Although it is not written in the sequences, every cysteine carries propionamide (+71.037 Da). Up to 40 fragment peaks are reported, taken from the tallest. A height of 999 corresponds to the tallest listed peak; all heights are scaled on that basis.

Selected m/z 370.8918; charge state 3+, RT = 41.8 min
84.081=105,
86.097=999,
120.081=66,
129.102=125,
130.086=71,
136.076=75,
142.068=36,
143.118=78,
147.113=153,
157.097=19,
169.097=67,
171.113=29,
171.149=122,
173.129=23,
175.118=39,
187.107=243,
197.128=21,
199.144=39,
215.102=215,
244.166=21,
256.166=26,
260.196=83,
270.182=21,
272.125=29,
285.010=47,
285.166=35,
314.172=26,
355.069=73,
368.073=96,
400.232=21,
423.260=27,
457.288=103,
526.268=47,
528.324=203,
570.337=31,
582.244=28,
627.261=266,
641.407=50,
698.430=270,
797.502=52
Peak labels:
* 86.10 = imm. L/I
* 698.43 = y7
* 187.11 = a2
* 215.10 = b2
* 528.32 = y5
* 147.11 = y1
* 129.10 = y1-18
* 171.15 = VV-28 internal
* 84.08 = imm. K-17
* 457.29 = y4
* 143.12 = GL-28 internal
* 130.09 = y1-17
* 797.50 = y8
* 641.41 = y6
* 199.14 = VV internal
* 285.17 = AGR internal
* 171.11 = GL internal
* 314.17 = b3
* 256.17 = VVG internal
* 244.17 = y2
* 270.18 = VGL internal
* 157.10 = VG internal
Candidate sequences: {"VDVVGLAGRPK": 0.99}
Modifications: none | Molecular formula: C49H87N15O14 | Precursor mass error: -1.9 ppm | Intensity explained: 74% | Bonds covered: 8 of 10 | Source protein: 26S proteasome non-ATPase regulatory subunit RPN1 C-terminal domain-containing protein (PANT1444_LOCUS9254, A0A7S0HML4) | Observed mass: 1109.654 Da | Residues the ladder does not order: V1-D2, G8-R9

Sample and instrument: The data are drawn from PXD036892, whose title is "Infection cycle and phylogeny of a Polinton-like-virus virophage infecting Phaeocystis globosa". The study isolates and characterises a virophage (PgVV-14T) that co-infects the alga Phaeocystis globosa together with the giant virus PgV-14T. Proteomics was done on purified viral particles, a virophage-only lysate, and infected versus control cells at early, middle and late infection (4, 6 and 8 h). Experimental condition: method: Q Exactive HF. Protein cleavage by trypsin. Fragmentation | HCD.